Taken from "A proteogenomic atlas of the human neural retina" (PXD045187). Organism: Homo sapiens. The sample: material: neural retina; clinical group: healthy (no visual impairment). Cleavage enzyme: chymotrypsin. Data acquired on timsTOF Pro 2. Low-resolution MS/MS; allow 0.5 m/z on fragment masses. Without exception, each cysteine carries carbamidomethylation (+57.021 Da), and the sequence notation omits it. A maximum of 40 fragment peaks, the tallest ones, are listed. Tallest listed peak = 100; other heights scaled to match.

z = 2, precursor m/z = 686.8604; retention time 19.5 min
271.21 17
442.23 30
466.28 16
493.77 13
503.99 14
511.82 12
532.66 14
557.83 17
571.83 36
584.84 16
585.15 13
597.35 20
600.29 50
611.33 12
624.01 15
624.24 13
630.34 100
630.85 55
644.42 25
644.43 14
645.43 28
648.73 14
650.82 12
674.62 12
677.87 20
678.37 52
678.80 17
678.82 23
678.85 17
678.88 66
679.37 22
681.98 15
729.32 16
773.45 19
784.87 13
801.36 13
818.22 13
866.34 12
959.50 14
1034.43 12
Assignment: RQEADEATLARL
How sure: high
PTMs: none; Formula: C56H97N19O21; Precursor mass error: -3.2 ppm; Cleavages seen: 3 of 11; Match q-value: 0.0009; Protein match: Glial fibrillary acidic protein (GFAP, P14136); Residues: 173-184; Species: Homo sapiens; Neutral mass: 1371.706 Da; Order not fixed by the main ion series: R1-E3, A4-D5, A7-L12
Identified fragments: 271.21 is y2-NH3 | 600.29 is b5 | 644.42 is y6 | 677.87 is precursor-H2O²⁺ | 729.32 is b6 | 773.45 is y7 | 959.50 is y9